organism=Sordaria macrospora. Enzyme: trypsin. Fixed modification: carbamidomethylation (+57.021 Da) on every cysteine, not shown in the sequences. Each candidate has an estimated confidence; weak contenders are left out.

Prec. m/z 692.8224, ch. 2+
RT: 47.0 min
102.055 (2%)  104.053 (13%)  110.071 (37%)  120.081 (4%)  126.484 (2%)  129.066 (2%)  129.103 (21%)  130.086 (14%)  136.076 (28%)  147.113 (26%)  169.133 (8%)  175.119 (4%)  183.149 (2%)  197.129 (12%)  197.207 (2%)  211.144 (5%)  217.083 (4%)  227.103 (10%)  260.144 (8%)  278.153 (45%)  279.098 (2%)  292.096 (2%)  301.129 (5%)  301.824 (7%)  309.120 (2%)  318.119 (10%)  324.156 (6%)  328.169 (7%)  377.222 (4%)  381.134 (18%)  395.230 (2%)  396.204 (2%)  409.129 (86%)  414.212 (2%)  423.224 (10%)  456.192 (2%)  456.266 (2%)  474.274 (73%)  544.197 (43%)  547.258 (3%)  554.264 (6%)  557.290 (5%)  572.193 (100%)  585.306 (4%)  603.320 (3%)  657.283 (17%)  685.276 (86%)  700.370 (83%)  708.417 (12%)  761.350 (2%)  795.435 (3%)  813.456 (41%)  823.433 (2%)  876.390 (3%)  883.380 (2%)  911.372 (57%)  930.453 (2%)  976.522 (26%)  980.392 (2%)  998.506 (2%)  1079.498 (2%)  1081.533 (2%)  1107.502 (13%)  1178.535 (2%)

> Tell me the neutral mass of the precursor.
It is 1383.630 Da, since (m/z − 1.00728) × 2 gives that value.

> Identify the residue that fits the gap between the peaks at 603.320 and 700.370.
The interval measures 97.050 and matches proline (P), residue mass 97.053.

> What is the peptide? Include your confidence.
[Gln->pyro-Glu]-QCHYLPEPVMK
Probability: 0.99

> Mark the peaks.
m/z 572.193: b4
m/z 409.129: b3
m/z 685.276: b5
m/z 700.370: y6
m/z 474.274: y4
m/z 911.372: b7
m/z 278.153: y2
m/z 544.197: a4
m/z 813.456: y7
m/z 110.071: Imm-H
m/z 136.076: Imm-Y
m/z 147.113: y1
m/z 976.522: y8
m/z 129.103: y1-18
m/z 381.134: a3
m/z 657.283: a5
m/z 130.086: y1-17
m/z 1107.502: b9
m/z 104.053: Imm-M
m/z 197.129: internal-PV
m/z 227.103: internal-PE
m/z 423.224: internal-PEPV
m/z 169.133: internal-PV-28
m/z 260.144: y2-18
m/z 328.169: internal-PVM
m/z 324.156: internal-PEP
m/z 554.264: internal-PEPVM
m/z 557.290: y9^2
m/z 211.144: internal-LP
m/z 301.129: internal-HY
m/z 585.306: y5-18
m/z 377.222: y3
m/z 603.320: y5
m/z 1079.498: a9
m/z 183.149: internal-LP-28
m/z 883.380: a7
m/z 102.055: Imm-E
m/z 456.192: b7^2
m/z 456.266: y4-18
m/z 414.212: internal-HYL